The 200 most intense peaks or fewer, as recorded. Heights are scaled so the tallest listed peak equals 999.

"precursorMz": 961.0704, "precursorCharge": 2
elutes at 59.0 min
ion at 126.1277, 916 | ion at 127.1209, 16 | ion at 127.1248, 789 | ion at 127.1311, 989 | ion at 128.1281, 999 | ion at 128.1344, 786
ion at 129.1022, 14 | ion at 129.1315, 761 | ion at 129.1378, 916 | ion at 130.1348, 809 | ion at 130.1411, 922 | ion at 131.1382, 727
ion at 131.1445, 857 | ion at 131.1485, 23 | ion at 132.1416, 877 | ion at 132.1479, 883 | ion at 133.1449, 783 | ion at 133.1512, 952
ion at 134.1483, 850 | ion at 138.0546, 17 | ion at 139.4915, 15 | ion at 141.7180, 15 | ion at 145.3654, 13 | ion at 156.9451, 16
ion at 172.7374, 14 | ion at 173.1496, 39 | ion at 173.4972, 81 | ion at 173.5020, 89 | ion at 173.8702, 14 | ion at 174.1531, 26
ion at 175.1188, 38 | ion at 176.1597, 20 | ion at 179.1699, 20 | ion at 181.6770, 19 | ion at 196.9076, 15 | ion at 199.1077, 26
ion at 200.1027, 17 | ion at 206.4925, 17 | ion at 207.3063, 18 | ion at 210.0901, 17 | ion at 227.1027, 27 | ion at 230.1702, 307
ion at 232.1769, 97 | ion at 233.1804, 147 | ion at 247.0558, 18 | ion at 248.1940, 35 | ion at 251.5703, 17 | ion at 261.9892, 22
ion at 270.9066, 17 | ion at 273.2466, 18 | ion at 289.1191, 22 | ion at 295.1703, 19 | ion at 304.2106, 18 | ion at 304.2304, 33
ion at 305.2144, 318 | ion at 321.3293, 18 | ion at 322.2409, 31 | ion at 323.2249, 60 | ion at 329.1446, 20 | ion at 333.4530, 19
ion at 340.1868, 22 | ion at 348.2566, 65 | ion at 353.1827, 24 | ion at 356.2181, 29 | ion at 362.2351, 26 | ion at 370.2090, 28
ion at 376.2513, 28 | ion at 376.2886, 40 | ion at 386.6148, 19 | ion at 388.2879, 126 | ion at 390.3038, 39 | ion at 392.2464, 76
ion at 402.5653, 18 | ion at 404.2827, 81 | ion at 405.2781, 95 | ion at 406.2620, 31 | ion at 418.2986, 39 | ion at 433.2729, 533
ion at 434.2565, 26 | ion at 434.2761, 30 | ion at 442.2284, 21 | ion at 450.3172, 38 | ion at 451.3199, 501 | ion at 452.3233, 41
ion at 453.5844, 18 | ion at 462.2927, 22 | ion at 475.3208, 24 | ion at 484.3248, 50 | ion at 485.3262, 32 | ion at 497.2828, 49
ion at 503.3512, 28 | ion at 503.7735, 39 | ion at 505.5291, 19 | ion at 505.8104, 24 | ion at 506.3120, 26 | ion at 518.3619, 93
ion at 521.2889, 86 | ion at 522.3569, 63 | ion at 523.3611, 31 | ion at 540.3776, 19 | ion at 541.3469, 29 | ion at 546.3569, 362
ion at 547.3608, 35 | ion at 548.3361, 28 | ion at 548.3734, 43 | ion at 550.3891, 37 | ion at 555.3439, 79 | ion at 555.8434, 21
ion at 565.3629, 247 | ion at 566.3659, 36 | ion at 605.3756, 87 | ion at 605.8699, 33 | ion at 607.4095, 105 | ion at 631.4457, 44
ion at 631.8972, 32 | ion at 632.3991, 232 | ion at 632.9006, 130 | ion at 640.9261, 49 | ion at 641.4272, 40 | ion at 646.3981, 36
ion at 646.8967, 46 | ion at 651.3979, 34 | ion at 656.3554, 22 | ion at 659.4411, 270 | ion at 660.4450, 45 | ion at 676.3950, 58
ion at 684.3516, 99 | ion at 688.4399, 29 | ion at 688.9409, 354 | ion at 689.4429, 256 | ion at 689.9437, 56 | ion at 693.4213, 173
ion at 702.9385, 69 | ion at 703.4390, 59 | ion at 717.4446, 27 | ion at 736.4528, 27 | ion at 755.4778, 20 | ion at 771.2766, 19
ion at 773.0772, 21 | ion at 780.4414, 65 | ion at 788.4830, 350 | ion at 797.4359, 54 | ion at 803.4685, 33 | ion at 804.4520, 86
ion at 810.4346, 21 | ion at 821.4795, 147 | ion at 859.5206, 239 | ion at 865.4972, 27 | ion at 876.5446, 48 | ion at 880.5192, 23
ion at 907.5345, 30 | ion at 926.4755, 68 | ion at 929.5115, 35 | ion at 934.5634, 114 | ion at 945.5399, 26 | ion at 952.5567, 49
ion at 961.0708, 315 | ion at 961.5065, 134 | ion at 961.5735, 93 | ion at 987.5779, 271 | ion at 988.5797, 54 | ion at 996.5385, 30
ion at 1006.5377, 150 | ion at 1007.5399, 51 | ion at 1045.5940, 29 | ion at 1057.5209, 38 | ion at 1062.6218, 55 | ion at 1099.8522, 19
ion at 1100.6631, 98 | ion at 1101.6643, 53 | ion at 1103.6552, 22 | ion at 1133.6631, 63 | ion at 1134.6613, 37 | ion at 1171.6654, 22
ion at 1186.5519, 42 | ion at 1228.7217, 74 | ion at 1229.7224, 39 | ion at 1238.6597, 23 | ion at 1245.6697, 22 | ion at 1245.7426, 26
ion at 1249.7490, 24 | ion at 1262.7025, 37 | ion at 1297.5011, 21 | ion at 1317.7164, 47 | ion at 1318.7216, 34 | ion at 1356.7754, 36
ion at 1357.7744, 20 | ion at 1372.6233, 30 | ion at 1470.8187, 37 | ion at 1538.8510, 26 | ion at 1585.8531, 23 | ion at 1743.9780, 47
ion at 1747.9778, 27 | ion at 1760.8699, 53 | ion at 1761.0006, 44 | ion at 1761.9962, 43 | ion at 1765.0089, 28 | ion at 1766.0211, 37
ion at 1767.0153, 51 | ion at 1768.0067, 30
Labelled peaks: y1+ (451.3199), y2+ (565.3629), y3+ (693.4213), y4+ (821.4795), y5+ (934.5634), y6+ (1062.6218), y7+ (1133.6631), y8+ (1262.7025), b1+ (433.2729), b2+ (546.3569), b3+ (659.4411), b4+ (788.4830), b5+ (859.5206), b6+ (987.5779), b7+ (1100.6631), b8+ (1228.7217), b9+ (1356.7754), b10+ (1470.8187), y2-NH3+ (548.3361), y3-NH3+ (676.3950), y4-H2O+ (803.4685), y4-NH3+ (804.4520), y6-NH3+ (1045.5940), y8-NH3+ (1245.6697), a1+ (405.2781), a2+ (518.3619), a3+ (631.4457), prec-NH3++ (952.5567), prec++ (961.0708), int(AQ) (200.1027), int(EAQ) (329.1446), int(LLE) (356.2181), int(QLQ) (370.2090), int(LEAQ) (442.2284), cleaved tag (305.2144), reporter (126.1277), reporter (127.1209), reporter (127.1248), reporter (127.1311), reporter (128.1281), reporter (128.1344), reporter (129.1315), reporter (129.1378), reporter (130.1348), reporter (130.1411), reporter (131.1382), reporter (131.1445), reporter (131.1485), reporter (132.1416), reporter (132.1479), reporter (133.1449), reporter (133.1512), reporter (134.1483), b1+ iso1 (434.2761), y1+ iso1 (452.3233), b2+ iso1 (547.3608), y2+ iso1 (566.3659), b3+ iso1 (660.4450), prec++ iso1 (961.5735), b6+ iso1 (988.5797), b7+ iso1 (1101.6643), y7+ iso1 (1134.6613), b8+ iso1 (1229.7224), b9+ iso1 (1357.7744)
Candidate sequences:
1. [TMTpro]-QLLEAQLQQNK[TMTpro] - firm
PTMs: a TMTpro tag on the N-terminus and a TMTpro tag on K11 | Formula: C72[13C]14H147N19[15N]4O25 | Theoretical neutral mass: 1920.1290 Da | Cleavages seen: 10 of 10 | Residues the ladder does not order: none

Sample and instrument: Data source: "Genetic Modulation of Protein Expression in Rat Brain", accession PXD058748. In terms of species, the sample is from Rattus norvegicus. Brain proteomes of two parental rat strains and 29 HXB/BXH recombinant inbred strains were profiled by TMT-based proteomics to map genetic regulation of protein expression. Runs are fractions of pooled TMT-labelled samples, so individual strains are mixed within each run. Conditions of this sample: material: whole brain. Digestion was done with trypsin. How were the spectra acquired? On Orbitrap Fusion, using HCD.